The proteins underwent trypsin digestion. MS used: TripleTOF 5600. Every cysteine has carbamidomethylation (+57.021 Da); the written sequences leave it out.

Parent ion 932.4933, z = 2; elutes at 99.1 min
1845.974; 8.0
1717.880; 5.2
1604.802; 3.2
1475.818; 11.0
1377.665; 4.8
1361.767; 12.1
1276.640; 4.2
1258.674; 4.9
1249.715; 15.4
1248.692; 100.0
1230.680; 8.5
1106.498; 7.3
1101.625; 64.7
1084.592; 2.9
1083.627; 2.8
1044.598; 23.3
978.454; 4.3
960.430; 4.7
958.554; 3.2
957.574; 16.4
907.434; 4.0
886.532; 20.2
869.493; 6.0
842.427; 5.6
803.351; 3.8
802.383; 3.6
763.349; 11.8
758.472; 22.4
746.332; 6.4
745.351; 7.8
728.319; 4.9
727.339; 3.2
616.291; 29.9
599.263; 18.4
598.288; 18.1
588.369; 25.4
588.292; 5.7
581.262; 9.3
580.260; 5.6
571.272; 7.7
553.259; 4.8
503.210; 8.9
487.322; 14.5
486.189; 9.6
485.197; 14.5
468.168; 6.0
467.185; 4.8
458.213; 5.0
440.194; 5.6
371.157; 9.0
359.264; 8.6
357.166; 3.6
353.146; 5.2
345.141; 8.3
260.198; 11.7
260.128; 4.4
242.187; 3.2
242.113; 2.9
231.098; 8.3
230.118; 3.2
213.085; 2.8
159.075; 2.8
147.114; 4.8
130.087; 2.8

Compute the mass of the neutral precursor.
1862.972 Da, where the mass equals 2 times (m/z − 1.00728).

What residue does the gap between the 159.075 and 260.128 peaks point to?
The two peaks differ by 101.053; this matches threonine (T), residue mass 101.048.

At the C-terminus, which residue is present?
Lysine, symbol K.

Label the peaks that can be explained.
| m/z | ion |
|---|---|
| 147.114 | y1+ |
| 260.198 | y2+ |
| 359.264 | y3+ |
| 487.322 | y4+ |
| 588.369 | y5+ |
| 758.472 | y7+ |
| 886.532 | y8+ |
| 957.574 | y9+ |
| 1044.598 | y10+ |
| 1101.625 | y11+ |
| 1248.692 | y12+ |
| 1361.767 | y13+ |
| 1475.818 | y14+ |
| 159.075 | b2+ |
| 260.128 | b3+ |
| 503.210 | b5+ |
| 616.291 | b6+ |
| 763.349 | b7+ |
| 978.454 | b10+ |
| 1106.498 | b11+ |
| 1276.640 | b13+ |
| 1377.665 | b14+ |
| 1604.802 | b16+ |
| 1717.880 | b17+ |
| 130.087 | y1-NH3+ |
| 242.187 | y2-H2O+ |
| 869.493 | y8-NH3+ |
| 1083.627 | y11-H2O+ |
| 1084.592 | y11-NH3+ |
| 1230.680 | y12-H2O+ |
| 242.113 | b3-H2O+ |
| 371.157 | b4-H2O+ |
| 485.197 | b5-H2O+ |
| 486.189 | b5-NH3+ |
| 598.288 | b6-H2O+ |
| 599.263 | b6-NH3+ |
| 745.351 | b7-H2O+ |
| 746.332 | b7-NH3+ |
| 802.383 | b8-H2O+ |
| 803.351 | b8-NH3+ |
| 960.430 | b10-H2O+ |
| 213.085 | int TE-H2O |
| 231.098 | int TE |
| 345.141 | int TEN |

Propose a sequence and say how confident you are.
SATENIFGSAQGLTQVLK
ID confidence: 0.99